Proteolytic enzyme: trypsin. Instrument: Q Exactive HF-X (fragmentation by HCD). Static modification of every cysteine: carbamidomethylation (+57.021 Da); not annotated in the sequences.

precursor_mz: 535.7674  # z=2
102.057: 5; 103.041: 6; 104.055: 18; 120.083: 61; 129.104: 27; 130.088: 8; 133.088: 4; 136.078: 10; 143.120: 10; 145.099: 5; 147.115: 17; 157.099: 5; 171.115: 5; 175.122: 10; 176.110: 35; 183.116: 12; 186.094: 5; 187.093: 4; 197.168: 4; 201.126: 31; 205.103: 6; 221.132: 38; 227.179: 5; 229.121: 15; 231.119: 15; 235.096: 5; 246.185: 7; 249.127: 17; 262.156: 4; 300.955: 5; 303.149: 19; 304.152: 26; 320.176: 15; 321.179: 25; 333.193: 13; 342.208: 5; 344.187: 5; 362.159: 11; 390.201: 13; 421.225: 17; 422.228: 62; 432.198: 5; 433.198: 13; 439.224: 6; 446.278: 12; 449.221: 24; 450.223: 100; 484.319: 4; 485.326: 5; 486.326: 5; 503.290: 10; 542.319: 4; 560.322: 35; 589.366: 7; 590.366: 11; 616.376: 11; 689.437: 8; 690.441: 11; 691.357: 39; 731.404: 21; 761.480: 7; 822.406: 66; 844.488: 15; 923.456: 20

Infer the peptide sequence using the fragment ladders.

The uncharged mass of the precursor at m/z 535.7674 (2+) is 1069.520 Da.

Starting from water plus a proton (19.018), the y series reads from the C-terminus:
y1 175.122: +156.104 = R
y2 262.156: +87.034 = S
y3 333.193: +71.037 = A
y4 446.278: +113.085 = L/I
y5 560.322: +114.044 = N
y7 822.406: +262.084 = possibly D + F, or M + M
y8 923.456: +101.050 = T
From the last y ion to the intact peptide (MH+): 147.07 = F

These singly charged ions give only part of the sequence: FT<gap 262.084>NLASR. Leu and Ile weigh the same, so both are written L.

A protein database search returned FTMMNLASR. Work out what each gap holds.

- MM: calculated 262.081, observed 262.084
Total: 1069.505 Da calculated, 1069.520 Da from the precursor.

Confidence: 0.99
Peak labels: y1 at 175.122 | y2 at 262.156 | y3 at 333.193 | y4 at 446.278 | y5 at 560.322 | y7 at 822.406 | y8 at 923.456 | b2 at 249.127 | b2-H2O at 231.119 | b3-H2O at 362.159 | a2 at 221.132 | M immonium at 104.055 | F immonium at 120.083